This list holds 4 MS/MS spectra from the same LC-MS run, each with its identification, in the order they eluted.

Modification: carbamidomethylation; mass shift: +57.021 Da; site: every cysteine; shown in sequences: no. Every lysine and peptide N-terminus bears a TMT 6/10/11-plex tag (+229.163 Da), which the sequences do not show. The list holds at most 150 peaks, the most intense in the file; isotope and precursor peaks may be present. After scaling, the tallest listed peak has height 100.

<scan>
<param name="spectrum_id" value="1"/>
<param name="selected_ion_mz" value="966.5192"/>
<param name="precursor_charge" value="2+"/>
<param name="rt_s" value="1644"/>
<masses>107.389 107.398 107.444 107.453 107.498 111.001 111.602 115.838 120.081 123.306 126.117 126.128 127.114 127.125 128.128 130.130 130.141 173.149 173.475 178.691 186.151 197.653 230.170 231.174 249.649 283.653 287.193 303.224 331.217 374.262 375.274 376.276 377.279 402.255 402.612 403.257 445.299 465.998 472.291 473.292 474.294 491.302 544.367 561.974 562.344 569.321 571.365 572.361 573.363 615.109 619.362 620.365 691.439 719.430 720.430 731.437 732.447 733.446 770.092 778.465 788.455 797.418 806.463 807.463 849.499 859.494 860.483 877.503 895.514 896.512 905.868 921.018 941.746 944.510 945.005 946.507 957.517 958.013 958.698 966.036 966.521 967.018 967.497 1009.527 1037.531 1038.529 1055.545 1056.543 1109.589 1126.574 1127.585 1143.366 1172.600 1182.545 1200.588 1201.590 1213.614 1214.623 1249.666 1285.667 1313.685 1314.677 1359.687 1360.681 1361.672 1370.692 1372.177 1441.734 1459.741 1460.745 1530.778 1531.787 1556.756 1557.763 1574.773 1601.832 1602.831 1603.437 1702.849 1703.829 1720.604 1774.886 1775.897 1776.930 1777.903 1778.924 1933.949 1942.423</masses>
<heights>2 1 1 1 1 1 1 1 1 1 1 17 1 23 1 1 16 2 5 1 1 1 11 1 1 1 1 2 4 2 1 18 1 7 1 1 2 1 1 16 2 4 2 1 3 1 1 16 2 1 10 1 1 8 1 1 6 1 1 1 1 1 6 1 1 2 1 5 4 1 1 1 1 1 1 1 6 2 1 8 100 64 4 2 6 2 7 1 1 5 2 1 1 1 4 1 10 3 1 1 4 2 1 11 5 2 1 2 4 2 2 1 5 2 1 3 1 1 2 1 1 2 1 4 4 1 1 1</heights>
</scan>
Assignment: TAAVFSACYLGADK
Probability correct: 0.99
Monoisotopic mass: 1931.0228 Da
What each peak is:
* 966.521 = parent²⁺
* 967.018 = parent²⁺ isotope
* 127.125 = reporter
* 376.276 = y1
* 126.128 = reporter
* 473.292 = b3
* 130.141 = reporter
* 572.361 = b4
* 230.170 = tag ion
* 1360.681 = y10
* 1213.614 = y9
* 619.362 = y4
* 719.430 = b5
* 402.255 = b2
* 1055.545 = y7
* 957.517 = parent-H2O²⁺
* 1037.531 = b8
* 732.447 = y5
* 806.463 = b6
* 1126.574 = y8
* 877.503 = b7
* 1556.756 = b13
* 331.217 = b1
* 1459.741 = y11
* 895.514 = y6
* 1200.588 = b9
* 1313.685 = b10
* 491.302 = y2
* 562.344 = y3
* 1601.832 = y13
* 1214.623 = y9 isotope
* 1557.763 = b13 isotope
* 1460.745 = y11 isotope
* 1038.529 = b8 isotope
* 1530.778 = y12
* 958.013 = parent-H2O²⁺ isotope
* 1314.677 = b10 isotope
* 1370.692 = b11
* 445.299 = a3
* 1441.734 = b12
* 374.262 = a2
* 544.367 = a4
* 303.224 = a1
* 474.294 = b3 isotope
* 859.494 = b7-H2O
* 573.363 = b4 isotope
* 1127.585 = y8 isotope
* 720.430 = b5 isotope
* 733.446 = y5 isotope
* 1602.831 = y13 isotope
* 1201.590 = b9 isotope
* 1056.543 = y7 isotope
* 788.455 = b6-H2O
* 1531.787 = y12 isotope
* 807.463 = b6 isotope
* 403.257 = b2 isotope
* 377.279 = y1 isotope
* 896.512 = y6 isotope
* 691.439 = a5
* 849.499 = a7
* 1172.600 = a9
* 231.174 = tag ion isotope
* 620.365 = y4 isotope
* 778.465 = a6
* 128.128 = reporter
* 130.130 = reporter
* 126.117 = reporter
* 120.081 = immonium F

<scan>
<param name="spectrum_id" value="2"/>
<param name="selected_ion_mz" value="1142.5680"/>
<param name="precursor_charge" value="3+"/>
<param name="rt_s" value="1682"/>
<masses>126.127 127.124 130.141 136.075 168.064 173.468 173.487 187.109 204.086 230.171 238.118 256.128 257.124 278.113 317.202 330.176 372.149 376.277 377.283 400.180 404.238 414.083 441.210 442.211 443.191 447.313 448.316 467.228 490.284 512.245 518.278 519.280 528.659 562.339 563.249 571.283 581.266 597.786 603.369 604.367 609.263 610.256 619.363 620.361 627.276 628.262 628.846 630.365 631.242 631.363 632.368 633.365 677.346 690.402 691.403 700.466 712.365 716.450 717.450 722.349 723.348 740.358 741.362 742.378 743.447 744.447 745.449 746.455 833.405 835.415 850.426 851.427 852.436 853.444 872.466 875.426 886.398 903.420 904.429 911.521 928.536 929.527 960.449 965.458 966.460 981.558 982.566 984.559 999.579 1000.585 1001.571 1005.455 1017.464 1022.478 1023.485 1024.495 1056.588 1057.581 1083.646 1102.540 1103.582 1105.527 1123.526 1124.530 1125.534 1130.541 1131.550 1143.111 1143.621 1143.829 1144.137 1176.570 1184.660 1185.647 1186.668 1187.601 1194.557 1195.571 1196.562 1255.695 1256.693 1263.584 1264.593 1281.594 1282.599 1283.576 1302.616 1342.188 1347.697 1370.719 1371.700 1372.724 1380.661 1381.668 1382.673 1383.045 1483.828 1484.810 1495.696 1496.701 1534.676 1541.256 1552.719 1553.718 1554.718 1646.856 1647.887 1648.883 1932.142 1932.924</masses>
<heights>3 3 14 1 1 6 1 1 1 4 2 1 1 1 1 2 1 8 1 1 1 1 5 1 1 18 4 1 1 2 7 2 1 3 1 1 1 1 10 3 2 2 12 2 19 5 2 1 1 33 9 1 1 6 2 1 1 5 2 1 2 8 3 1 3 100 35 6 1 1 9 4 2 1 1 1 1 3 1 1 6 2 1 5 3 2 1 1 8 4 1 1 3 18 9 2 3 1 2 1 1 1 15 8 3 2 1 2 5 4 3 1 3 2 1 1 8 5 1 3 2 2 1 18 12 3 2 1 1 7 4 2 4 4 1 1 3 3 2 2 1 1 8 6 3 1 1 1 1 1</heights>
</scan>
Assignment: SSNIIPSAGQADLYGGIGDVSATGDCAGDAK
Probability correct: 0.99
Monoisotopic mass: 3424.6822 Da
What each peak is:
* 744.447 = b5
* 745.449 = b5 isotope
* 631.363 = b4
* 447.313 = y2
* 1022.478 = y8
* 1281.594 = y11
* 1123.526 = y9
* 130.141 = reporter
* 1282.599 = y11 isotope
* 619.363 = y4
* 603.369 = a4
* 850.426 = y6
* 632.368 = b4 isotope
* 1023.485 = y8 isotope
* 1552.719 = y14
* 999.579 = b8
* 376.277 = y1
* 1194.557 = y10
* 1124.530 = y9 isotope
* 518.278 = b3
* 1370.719 = b12
* 690.402 = y5
* 746.455 = b5 2nd isotope
* 1553.718 = y14 isotope
* 928.536 = b7
* 716.450 = a5
* 441.210 = internal-PSAGQ
* 965.458 = y7
* 1195.571 = y10 isotope
* 230.171 = tag ion
* 448.316 = y2 isotope
* 851.427 = y6 isotope
* 1000.585 = b8 isotope
* 1380.661 = y12
* 1381.668 = y12 isotope
* 1184.660 = b10
* 562.339 = y3
* 126.127 = reporter
* 1554.718 = y14 2nd isotope
* 127.124 = reporter
* 1125.534 = y9 2nd isotope
* 966.460 = y7 isotope
* 1255.695 = b11
* 1056.588 = b9
* 620.361 = y4 isotope
* 512.245 = internal-PSAGQA
* 852.436 = y6 2nd isotope
* 1024.495 = y8 2nd isotope
* 1263.584 = y11-H2O
* 717.450 = a5 isotope
* 1495.696 = y13
* 981.558 = b8-H2O
* 691.403 = y5 isotope
* 519.280 = b3 isotope
* 1496.701 = y13 isotope
* 238.118 = internal-PSA-H2O
* 1256.693 = b11 isotope
* 1264.593 = y11-H2O isotope
* 442.211 = internal-PSAGQ isotope
* 853.444 = y6 3rd isotope
* 1646.856 = b14
* 136.075 = immonium Y
* 257.124 = internal-AGQ
* 1382.673 = y12 2nd isotope
* 278.113 = internal-YGG
* 404.238 = b2
* 982.566 = b8-H2O isotope
* 1176.570 = y10-H2O
* 256.128 = internal-PSA
* 377.283 = y1 isotope
* 317.202 = b1
* 490.284 = a3
* 372.149 = internal-GQAD
* 1105.527 = y9-H2O
* 833.405 = y15²⁺
* 597.786 = y10²⁺
* 187.109 = internal-VS
* 1005.455 = y8-NH3
* 911.521 = b7-NH3

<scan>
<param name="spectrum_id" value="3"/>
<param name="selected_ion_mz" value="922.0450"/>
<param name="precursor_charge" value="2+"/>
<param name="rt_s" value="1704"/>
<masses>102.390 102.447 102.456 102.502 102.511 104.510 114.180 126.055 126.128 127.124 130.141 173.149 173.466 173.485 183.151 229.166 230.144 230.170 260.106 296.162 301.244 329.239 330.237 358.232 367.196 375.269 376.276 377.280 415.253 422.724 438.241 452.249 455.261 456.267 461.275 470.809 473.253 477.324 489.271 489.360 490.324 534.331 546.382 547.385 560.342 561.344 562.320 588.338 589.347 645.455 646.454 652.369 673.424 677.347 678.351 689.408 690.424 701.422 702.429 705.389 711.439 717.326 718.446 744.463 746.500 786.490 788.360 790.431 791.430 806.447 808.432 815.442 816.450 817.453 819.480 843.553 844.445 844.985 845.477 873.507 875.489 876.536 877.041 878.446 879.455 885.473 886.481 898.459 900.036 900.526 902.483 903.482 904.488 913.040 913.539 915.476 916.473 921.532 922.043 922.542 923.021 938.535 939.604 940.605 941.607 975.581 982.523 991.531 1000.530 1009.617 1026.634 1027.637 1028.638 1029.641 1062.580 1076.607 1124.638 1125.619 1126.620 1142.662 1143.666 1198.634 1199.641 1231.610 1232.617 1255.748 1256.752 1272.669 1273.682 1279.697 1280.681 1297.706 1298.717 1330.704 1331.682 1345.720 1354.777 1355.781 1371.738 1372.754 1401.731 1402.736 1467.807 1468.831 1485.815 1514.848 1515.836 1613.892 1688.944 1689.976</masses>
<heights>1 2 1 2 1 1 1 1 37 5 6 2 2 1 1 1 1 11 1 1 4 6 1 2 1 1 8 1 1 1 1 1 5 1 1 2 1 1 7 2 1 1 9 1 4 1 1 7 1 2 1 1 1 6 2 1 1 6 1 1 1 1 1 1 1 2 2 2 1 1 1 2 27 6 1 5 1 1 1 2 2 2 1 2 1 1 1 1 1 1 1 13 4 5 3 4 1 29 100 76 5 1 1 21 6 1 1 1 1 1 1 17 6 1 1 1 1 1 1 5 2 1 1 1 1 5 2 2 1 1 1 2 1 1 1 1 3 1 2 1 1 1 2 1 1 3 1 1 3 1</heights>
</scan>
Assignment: VCVLDSPPTVGLK
Probability correct: 0.99
Monoisotopic mass: 1842.0691 Da
What each peak is:
* 922.043 = parent²⁺
* 922.542 = parent²⁺ isotope
* 126.128 = reporter
* 816.450 = b5
* 940.605 = y7
* 1027.637 = y8
* 903.482 = b6
* 230.170 = tag ion
* 546.382 = y3
* 376.276 = y1
* 588.338 = b3
* 489.271 = b2
* 329.239 = b1
* 817.453 = b5 isotope
* 701.422 = b4
* 130.141 = reporter
* 941.607 = y7 isotope
* 1028.638 = y8 isotope
* 1142.662 = y9
* 843.553 = y6
* 127.124 = reporter
* 913.040 = parent-H2O²⁺
* 1255.748 = y10
* 904.488 = b6 isotope
* 560.342 = a3
* 301.244 = a1
* 913.539 = parent-H2O²⁺ isotope
* 1514.848 = y12
* 489.360 = y2
* 645.455 = y4
* 1297.706 = b10
* 1143.666 = y9 isotope
* 1256.752 = y10 isotope
* 875.489 = a6
* 470.809 = y7²⁺
* 1467.807 = b12
* 1198.634 = b9
* 885.473 = b6-H2O
* 547.385 = y3 isotope
* 1000.530 = b7
* 377.280 = y1 isotope
* 746.500 = y5
* 1298.717 = b10 isotope
* 461.275 = a2
* 1279.697 = b10-H2O
* 1009.617 = y8-H2O
* 589.347 = b3 isotope
* 702.429 = b4 isotope
* 296.162 = internal-PPT
* 646.454 = y4 isotope
* 982.523 = b7-H2O
* 886.481 = b6-H2O isotope
* 452.249 = internal-PPTVG
* 260.106 = internal-CV
* 1029.641 = y8 2nd isotope
* 673.424 = a4
* 561.344 = a3 isotope
* 1199.641 = b9 isotope

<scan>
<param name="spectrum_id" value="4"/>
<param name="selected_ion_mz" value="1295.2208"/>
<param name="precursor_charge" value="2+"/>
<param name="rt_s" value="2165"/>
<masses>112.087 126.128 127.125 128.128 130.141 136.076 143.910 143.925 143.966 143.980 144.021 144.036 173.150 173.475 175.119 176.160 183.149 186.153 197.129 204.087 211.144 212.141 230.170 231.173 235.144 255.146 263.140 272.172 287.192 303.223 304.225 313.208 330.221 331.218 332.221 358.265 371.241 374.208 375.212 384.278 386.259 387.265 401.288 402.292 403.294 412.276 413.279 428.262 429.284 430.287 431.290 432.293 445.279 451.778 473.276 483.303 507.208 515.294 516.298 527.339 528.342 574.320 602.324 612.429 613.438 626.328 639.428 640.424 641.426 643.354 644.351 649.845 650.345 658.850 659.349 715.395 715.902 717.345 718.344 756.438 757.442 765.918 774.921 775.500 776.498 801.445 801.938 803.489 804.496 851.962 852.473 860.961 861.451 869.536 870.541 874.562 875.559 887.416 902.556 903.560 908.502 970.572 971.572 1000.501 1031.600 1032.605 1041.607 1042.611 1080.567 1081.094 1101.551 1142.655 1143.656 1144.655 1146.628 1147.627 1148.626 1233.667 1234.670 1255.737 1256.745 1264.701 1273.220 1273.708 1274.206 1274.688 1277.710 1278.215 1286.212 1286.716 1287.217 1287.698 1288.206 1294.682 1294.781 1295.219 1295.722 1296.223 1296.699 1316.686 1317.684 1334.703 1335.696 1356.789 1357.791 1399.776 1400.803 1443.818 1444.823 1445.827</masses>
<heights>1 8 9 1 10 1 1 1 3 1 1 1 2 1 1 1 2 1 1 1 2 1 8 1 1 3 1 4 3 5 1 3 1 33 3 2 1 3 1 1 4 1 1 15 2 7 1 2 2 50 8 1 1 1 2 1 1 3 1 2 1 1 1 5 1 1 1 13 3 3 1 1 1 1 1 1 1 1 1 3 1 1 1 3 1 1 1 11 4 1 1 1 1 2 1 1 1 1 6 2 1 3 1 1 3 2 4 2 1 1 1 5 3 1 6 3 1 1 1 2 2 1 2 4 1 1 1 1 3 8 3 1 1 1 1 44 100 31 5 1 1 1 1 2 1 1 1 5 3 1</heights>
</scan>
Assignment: TVPIYVEDSTLTATLLQSGVPR
Probability correct: 0.99
Monoisotopic mass: 2588.4264 Da
What each peak is:
* 1295.722 = parent²⁺ isotope
* 430.287 = b2
* 1295.219 = parent²⁺
* 331.218 = b1
* 1296.223 = parent²⁺ 2nd isotope
* 402.292 = a2
* 640.424 = b4
* 803.489 = b5
* 130.141 = reporter
* 127.125 = reporter
* 230.170 = tag ion
* 431.290 = b2 isotope
* 126.128 = reporter
* 1286.716 = parent-NH3²⁺
* 412.276 = b2-H2O
* 902.556 = b6
* 1146.628 = b8
* 303.223 = a1
* 612.429 = a4
* 1142.655 = y11
* 1443.818 = y14
* 272.172 = y2
* 1041.607 = y10
* 804.496 = b5 isotope
* 970.572 = y9
* 374.208 = internal-PIY
* 255.146 = y2-NH3
* 1286.212 = parent-H2O²⁺
* 1444.823 = y14 isotope
* 756.438 = y7
* 1147.627 = b8 isotope
* 1287.217 = parent-NH3²⁺ isotope
* 1143.656 = y11 isotope
* 332.221 = b1 isotope
* 1031.600 = b7
* 641.426 = b4 isotope
* 643.354 = y6
* 515.294 = y5
* 903.560 = b6 isotope
* 211.144 = internal-PI
* 1255.737 = y12
* 527.339 = b3
* 183.149 = internal-PI-CO
* 1256.745 = y12 isotope
* 1356.789 = y13
* 428.262 = y4
* 473.276 = internal-VPIY
* 1042.611 = y10 isotope
* 403.294 = a2 isotope
* 1032.605 = b7 isotope
* 1357.791 = y13 isotope
* 971.572 = y9 isotope
* 717.345 = internal-PIYVED
* 613.438 = a4 isotope
* 874.562 = a6
* 175.119 = y1
* 757.442 = y7 isotope
* 1233.667 = b9
* 516.298 = y5 isotope
* 413.279 = b2-H2O isotope
* 1234.670 = b9 isotope
* 1334.703 = b10
* 263.140 = internal-YV
* 644.351 = y6 isotope
* 602.324 = internal-PIYVE
* 197.129 = internal-VP
* 626.328 = y6-NH3
* 1316.686 = b10-H2O
* 1445.827 = y14 2nd isotope
* 231.173 = tag ion isotope
* 375.212 = internal-PIY isotope
* 235.144 = internal-YV-CO
* 1335.696 = b10 isotope
* 1144.655 = y11 2nd isotope
* 875.559 = a6 isotope
* 128.128 = reporter
* 528.342 = b3 isotope
* 136.076 = immonium Y
* 1148.626 = b8 2nd isotope
* 371.241 = y3
* 304.225 = a1 isotope
* 507.208 = internal-YVED
* 718.344 = internal-PIYVED isotope
* 1317.684 = b10-H2O isotope
* 432.293 = b2 2nd isotope
* 112.087 = immonium R-NH3

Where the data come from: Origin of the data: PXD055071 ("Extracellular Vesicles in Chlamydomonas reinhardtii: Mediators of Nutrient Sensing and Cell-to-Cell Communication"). This sample is of Chlamydomonas reinhardtii origin. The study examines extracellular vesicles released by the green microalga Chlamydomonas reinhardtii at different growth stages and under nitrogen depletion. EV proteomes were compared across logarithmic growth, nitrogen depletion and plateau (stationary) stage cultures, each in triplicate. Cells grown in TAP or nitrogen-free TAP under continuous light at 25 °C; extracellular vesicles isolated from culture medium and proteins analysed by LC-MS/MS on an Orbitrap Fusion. Protease used: trypsin. The instrument in this experiment was Orbitrap Fusion; ions were fragmented by HCD.